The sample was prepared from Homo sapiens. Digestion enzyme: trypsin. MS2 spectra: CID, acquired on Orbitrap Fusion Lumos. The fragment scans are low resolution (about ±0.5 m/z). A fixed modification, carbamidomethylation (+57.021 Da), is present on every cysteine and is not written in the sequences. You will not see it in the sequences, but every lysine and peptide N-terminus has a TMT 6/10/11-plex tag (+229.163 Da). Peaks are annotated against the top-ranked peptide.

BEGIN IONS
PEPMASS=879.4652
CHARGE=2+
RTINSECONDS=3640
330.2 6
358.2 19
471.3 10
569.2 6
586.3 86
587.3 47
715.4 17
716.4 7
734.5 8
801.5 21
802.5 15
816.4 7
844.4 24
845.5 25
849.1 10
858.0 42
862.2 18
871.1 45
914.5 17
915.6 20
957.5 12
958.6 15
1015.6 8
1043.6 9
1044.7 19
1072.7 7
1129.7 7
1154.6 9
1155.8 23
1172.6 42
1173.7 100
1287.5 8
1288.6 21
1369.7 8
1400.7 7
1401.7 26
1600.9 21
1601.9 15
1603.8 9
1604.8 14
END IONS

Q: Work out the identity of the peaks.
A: 801.5: y8 | 914.5: y9 | 1043.6: y10 | 1172.6: y11 | 1287.5: y12 | 1400.7: y13 | 358.2: b1 | 471.3: b2 | 715.4: b4 | 844.4: b5 | 957.5: b6 | 330.2: a1 | 816.4: a5 | 586.3: y5 or b3 | 1154.6: y11-H2O or b9-H2O | 716.4: b4+i

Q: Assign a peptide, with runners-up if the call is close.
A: QLDEELGGTPVQSR
How sure: secure

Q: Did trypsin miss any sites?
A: No, none.